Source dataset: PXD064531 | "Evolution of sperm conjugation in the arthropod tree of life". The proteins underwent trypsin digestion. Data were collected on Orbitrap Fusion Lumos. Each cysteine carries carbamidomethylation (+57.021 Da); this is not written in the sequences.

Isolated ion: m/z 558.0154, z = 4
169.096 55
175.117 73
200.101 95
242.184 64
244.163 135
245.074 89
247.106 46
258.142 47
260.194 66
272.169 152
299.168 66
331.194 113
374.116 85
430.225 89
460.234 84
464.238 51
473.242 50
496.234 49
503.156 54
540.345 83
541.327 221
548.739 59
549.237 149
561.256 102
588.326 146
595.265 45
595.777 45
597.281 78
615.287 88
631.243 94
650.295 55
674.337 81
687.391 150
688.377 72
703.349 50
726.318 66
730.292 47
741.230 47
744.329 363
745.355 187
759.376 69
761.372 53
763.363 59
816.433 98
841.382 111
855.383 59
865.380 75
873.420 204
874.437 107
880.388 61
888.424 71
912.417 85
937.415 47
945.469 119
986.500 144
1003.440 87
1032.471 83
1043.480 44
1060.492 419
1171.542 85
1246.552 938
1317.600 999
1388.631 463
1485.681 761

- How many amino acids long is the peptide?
  20 residues in total.

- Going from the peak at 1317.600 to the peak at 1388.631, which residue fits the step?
  They sit 71.031 apart, and that matches alanine (A) (residue mass 71.037).

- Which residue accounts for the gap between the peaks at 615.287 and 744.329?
  Gap 129.042: glutamate (E), residue mass 129.043.

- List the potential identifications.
  LKDEEEPAAGEDEEVKESPK - 99%

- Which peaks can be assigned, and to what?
  244.163 y2 +PK, 331.194 y3 +S, 460.234 y4 +E, 588.326 y5 +K, 687.391 y6 +V, 816.433 y7 +E, 945.469 y8 +E, 473.242 y8^2, 1060.492 y9 +D, 595.265 y10^2 +E, 1246.552 y11 +G, 1317.600 y12 +A, 1388.631 y13 +A, 1485.681 y14 +P, 242.184 b2 +LK, 615.287 b5 +DEE, 744.329 b6 +E, 841.382 b7 +P, 912.417 b8 +A, 464.238 y8-H2O^2, 1043.480 y9-NH3, 1171.542 y10-H2O, 650.295 y12-H2O^2, 597.281 b5-H2O, 726.318 b6-H2O, 169.096 int(PA), 200.101 int(AAG), 245.074 int(DE), 258.142 int(KE), 374.116 int(DEE), 503.156 int(DEEE)